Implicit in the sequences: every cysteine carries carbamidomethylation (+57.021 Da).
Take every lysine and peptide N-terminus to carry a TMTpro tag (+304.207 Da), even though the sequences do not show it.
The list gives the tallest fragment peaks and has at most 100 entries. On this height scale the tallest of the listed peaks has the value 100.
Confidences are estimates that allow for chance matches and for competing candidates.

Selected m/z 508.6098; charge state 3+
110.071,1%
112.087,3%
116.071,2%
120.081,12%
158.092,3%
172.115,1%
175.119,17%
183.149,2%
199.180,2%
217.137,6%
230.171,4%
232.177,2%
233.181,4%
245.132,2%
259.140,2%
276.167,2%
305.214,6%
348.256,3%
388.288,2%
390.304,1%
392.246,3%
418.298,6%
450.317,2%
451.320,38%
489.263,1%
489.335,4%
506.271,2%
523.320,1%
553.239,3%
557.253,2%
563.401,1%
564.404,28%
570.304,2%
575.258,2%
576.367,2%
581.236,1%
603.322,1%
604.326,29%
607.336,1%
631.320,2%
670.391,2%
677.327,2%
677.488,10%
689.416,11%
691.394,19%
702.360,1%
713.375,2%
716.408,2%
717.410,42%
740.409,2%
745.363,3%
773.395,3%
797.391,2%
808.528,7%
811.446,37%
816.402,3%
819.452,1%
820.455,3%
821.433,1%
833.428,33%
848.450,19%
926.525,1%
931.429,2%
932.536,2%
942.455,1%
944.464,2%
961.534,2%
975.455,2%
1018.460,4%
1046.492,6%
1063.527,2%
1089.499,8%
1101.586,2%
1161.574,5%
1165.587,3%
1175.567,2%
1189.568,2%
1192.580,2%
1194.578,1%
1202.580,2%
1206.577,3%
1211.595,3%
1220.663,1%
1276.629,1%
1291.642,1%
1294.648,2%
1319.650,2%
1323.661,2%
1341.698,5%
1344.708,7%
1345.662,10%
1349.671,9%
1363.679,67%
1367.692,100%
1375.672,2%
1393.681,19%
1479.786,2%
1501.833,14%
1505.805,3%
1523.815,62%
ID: LASDAGIFFTR with a sodium ion in place of a proton (+21.982 Da); the site is not settled 0.40
Ions assigned: 175.119 = y1, 276.167 = y2, 570.304 = y4, 740.409 = y6, 811.446 = y7, 418.298 = b1, 489.335 = b2, 576.367 = b3, 713.375 = b4, 1101.586 = b8, 158.092 = y1-NH3, 259.140 = y2-NH3, 931.429 = y8-NH3, 1018.460 = y9-NH3, 1089.499 = y10-NH3, 390.304 = a1, 1523.815 = prec, 112.087 = R-NH3 immonium, 120.081 = F immonium, 305.214 = cleaved tag

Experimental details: The sample originates from Rattus norvegicus. Sample details: material: hippocampus; time: aged (70 weeks old at start); tmt mix: ethanol gavage and water gavage rats; fraction: 11. Digestion: trypsin. The data come from Q Exactive HF.